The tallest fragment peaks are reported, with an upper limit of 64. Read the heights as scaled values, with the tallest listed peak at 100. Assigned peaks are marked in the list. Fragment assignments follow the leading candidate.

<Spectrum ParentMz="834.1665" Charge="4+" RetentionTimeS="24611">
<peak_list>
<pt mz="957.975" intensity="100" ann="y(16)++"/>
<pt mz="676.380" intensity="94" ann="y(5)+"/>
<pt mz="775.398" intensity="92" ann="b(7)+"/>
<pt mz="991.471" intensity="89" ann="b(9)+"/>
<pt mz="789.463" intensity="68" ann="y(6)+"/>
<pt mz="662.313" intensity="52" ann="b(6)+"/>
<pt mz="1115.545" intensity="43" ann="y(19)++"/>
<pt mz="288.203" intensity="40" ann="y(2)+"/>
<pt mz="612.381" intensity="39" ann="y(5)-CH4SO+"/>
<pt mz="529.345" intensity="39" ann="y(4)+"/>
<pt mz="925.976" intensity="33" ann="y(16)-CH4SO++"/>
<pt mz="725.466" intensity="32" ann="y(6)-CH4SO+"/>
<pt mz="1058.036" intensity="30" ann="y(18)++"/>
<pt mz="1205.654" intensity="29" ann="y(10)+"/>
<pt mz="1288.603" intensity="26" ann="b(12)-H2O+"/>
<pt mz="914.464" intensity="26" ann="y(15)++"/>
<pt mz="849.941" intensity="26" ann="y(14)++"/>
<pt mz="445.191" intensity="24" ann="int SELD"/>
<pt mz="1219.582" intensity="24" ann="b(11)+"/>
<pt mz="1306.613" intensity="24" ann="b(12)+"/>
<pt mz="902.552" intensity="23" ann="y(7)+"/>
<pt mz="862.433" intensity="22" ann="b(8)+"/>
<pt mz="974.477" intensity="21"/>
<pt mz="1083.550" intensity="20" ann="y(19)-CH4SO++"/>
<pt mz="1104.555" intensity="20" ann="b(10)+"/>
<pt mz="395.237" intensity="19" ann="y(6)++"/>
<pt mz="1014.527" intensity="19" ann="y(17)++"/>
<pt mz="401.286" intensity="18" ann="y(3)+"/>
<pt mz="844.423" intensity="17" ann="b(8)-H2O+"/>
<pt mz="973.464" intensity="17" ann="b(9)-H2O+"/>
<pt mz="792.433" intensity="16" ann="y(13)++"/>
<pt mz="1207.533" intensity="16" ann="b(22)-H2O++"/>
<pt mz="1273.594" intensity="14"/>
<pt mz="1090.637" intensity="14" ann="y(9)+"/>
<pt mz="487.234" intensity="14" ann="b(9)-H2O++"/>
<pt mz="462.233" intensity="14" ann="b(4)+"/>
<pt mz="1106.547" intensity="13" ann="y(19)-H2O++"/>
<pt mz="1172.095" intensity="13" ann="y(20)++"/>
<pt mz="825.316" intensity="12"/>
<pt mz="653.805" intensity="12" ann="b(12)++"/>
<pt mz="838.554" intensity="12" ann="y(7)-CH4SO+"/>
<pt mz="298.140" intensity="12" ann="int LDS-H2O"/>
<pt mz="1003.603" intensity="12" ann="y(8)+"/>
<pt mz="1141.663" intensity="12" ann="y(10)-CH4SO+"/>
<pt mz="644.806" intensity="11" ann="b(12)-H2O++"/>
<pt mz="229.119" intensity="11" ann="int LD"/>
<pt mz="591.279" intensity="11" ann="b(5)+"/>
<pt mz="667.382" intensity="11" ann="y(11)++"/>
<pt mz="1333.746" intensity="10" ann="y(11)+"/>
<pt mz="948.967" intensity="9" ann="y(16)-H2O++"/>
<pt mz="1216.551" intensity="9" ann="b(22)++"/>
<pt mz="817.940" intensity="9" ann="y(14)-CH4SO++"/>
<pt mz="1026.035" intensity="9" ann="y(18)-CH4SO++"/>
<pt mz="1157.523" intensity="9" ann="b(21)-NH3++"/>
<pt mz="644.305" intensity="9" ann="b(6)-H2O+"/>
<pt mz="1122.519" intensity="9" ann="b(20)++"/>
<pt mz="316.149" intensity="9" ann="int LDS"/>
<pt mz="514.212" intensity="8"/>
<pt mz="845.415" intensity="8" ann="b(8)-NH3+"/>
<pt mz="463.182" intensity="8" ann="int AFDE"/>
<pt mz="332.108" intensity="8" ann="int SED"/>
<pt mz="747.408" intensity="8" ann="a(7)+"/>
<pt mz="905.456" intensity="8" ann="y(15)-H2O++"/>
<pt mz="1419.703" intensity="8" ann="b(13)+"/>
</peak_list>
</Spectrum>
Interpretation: KAFDEAISELDSLSEDSYKDSTLIM(ox)QLLR
Confidence in the match: very high
Precursor error: +1.1 ppm; Share of listed intensity explained: 96%; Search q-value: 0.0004; Residues whose order the peaks leave open: K1-D4, S17-Y18, L28-R29

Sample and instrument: Source species: Trichoplax sp. H2. Recorded for this sample: material: whole animals. Proteolysis: trypsin. The instrument was Q Exactive, and the fragmentation method was HCD.